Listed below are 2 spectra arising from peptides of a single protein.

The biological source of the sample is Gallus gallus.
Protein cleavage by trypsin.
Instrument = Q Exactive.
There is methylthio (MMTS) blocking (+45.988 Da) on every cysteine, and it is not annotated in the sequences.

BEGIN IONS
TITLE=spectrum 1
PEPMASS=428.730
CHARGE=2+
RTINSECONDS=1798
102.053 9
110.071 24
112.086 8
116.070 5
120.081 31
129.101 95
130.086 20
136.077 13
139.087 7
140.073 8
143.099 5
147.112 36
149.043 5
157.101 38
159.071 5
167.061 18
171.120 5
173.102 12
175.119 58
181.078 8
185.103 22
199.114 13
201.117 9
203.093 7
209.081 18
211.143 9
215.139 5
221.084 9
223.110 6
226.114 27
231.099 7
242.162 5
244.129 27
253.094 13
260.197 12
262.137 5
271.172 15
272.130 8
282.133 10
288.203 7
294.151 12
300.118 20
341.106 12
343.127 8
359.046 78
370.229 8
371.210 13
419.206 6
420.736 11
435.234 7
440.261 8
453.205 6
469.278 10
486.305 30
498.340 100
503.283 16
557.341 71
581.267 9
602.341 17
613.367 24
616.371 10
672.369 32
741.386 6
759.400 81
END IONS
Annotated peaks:
- imm(R-NH3), 112.086
- y1+, 175.119
- y2+, 288.203
- b3+, 300.118
- y4-NH3+, 469.278
- y4+, 486.305
- y5+, 557.341
- y6+, 672.369
- y7-H2O+, 741.386
- y7+, 759.400
Sequences that fit:
- PSDAPTLR: 99%

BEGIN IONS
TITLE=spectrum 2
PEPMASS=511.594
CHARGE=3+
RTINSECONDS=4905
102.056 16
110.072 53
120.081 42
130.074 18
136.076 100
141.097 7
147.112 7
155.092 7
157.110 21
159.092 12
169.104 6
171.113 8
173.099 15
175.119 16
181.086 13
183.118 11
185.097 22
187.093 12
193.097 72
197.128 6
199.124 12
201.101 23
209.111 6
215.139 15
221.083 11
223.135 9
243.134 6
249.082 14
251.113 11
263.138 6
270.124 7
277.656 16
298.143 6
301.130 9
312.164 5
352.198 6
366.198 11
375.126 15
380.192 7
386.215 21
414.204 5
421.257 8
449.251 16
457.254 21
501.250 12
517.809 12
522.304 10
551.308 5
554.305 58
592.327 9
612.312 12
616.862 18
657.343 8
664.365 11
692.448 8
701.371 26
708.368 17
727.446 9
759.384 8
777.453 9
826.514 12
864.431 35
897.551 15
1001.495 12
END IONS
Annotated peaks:
- imm(H), 110.072
- imm(F), 120.081
- imm(Y), 136.076
- y1-H2O+, 157.110
- y1+, 175.119
- y4-NH3++, 185.097
- a2+, 193.097
- internal TL-H2O, 197.128
- internal TL, 215.139
- y6++, 277.656
- internal HY, 301.130
- y3-NH3+, 312.164
- internal TLH, 352.198
- internal PAGPG, 380.192
- y4+, 386.215
- internal PTLH, 449.251
- y5+, 457.254
- y9++, 501.250
- y6+, 554.305
- internal PTLHY, 612.312
- y7+, 701.371
- internal PTLHYF, 759.384
- y8+, 864.431
- y9+, 1001.495
Sequences that fit:
- GYPTLHYFPAGPGR: 99%

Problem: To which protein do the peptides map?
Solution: protein disulfide-isomerase (PDIA2, A0A1D5PKM6).

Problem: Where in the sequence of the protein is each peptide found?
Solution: PSDAPTLR (343-350), GYPTLHYFPAGPGR (472-485).

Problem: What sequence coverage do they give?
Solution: 22 of 539 residues (4%).